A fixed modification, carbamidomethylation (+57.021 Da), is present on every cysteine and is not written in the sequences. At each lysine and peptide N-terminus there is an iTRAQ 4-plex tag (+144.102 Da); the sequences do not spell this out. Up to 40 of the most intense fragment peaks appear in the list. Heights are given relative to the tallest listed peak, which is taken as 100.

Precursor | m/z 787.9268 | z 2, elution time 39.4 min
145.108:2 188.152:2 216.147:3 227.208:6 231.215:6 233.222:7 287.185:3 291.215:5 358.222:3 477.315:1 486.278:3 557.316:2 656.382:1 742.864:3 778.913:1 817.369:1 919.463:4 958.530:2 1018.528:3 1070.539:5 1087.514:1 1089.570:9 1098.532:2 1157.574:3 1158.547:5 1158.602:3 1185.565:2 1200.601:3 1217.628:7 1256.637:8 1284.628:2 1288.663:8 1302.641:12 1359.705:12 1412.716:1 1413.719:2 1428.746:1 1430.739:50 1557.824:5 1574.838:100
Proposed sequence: AAAQAVYQESVK + a sodium ion in place of a proton (+21.982 Da) (site open)
Match probability: 90%
Neutral mass: 1573.839 Da
Annotated peaks:
whole tag	145.108
a1	188.152
b1	216.147
b2	287.185
y1	291.215
b3	358.222
y3	477.315
b4	486.278
b5	557.316
b6	656.382
precursor-H2O^2	778.913
y6	919.463
y7	1018.528
a9	1070.539
y8	1089.570
b9	1098.532
a10	1157.574
b10	1185.565
y9-NH3	1200.601
y9	1217.628
a11	1256.637
b11	1284.628
y10	1288.663
y11	1359.705
precursor	1574.838

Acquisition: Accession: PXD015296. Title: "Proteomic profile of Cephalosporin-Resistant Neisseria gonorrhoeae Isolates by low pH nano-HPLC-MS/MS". Organism of origin: Neisseria gonorrhoeae. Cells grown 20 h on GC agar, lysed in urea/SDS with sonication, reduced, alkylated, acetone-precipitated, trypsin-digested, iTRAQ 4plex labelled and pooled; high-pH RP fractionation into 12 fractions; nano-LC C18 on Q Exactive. Conditions of this sample: material: cells; medium: GC agar; time: 20 h growth; extract: whole-cell lysate, tryptic peptides; itraq channels: reference strain ATCC 49226 (114) and three cephalosporin-resistant clinical isolates (115, 116, 117). The protease here was trypsin. The mass spectrometer used for acquisition was Q Exactive.